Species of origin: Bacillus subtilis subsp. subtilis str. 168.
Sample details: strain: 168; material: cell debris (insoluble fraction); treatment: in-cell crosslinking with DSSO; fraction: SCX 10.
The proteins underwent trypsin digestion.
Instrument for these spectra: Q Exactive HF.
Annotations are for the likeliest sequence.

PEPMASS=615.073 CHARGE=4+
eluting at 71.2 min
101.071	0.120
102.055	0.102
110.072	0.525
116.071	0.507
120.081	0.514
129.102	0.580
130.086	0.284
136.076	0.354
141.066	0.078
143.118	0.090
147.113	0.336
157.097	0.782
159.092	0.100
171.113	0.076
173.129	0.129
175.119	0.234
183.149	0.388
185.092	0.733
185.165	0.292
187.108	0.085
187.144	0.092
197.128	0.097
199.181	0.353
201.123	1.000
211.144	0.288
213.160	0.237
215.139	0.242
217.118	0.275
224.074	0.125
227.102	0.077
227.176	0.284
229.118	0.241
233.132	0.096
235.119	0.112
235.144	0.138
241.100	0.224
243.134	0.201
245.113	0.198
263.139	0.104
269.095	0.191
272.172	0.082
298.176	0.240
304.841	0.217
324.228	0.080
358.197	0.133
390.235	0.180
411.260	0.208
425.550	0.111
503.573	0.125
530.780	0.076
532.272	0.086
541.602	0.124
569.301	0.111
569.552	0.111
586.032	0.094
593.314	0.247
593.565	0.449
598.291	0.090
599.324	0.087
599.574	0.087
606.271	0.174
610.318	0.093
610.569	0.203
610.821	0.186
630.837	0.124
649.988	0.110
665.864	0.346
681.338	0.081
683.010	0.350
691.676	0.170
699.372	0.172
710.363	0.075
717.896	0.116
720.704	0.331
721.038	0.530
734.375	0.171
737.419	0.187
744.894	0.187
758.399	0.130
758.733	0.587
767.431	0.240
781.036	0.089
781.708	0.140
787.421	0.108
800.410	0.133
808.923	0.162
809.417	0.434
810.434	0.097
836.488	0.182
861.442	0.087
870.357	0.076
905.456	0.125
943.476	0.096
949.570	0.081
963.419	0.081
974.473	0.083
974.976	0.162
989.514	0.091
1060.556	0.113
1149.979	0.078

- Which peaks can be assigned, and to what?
  147.11 (y1); 390.24 (y4); 737.42 (y7); 836.49 (y8); 949.57 (y9); 665.86 (y12^2+); 974.47 (y17^2+); 649.99 (y17^3+); 683.01 (y18^3+); 720.70 (y19^3+); 758.40 (y20^3+); 593.31 (y21^4+); 185.09 (b2); 298.18 (b3); 411.26 (b4); 681.34 (b12^2+); 503.57 (b13^3+); 129.10 (y1-18); 130.09 (y1-17); 187.11 (y4-17^2+); 157.10 (a2); 610.57 (precursor-18^4+); 610.82 (precursor-17^4+); 324.23 (internal-PIL); 102.06 (imm(E)); 110.07 (imm(H)); 120.08 (imm(F)); 136.08 (imm(Y)); 593.57 (y21^4+ isotope); 721.04 (y19^3+ isotope); 974.98 (y17^2+ isotope)

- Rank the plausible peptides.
  SPILVYGHMEPHM[+15.9949]IVSFLGSVK
Chance of being right: 98%